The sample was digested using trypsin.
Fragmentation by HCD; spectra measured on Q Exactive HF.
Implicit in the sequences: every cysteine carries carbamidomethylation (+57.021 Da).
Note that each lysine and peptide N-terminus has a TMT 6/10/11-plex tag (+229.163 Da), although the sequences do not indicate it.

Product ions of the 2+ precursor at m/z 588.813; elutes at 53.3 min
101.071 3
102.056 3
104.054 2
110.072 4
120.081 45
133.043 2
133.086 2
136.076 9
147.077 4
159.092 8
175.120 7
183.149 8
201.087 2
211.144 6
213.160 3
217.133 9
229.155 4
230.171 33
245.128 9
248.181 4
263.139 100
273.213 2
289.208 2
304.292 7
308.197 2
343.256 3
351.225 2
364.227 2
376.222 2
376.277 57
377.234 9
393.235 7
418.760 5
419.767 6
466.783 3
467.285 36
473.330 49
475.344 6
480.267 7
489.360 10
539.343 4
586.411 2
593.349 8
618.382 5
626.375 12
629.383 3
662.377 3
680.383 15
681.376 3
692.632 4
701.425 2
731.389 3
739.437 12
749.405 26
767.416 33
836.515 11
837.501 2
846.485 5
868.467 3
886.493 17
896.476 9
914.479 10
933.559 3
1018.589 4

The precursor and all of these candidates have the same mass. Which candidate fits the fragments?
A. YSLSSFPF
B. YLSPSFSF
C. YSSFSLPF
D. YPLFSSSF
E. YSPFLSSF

Answer: A

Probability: 99%
Interpreted peaks: [(263.139, "y2+"), (393.235, "b1+"), (480.267, "b2+"), (593.349, "b3+"), (680.383, "b4+"), (767.416, "b5+"), (914.479, "b6+"), (245.128, "y2-H2O+"), (662.377, "b4-H2O+"), (749.405, "b5-H2O+"), (896.476, "b6-H2O+"), (886.493, "a6+"), (120.081, "imm. F"), (136.076, "imm. Y"), (230.171, "cleaved tag")]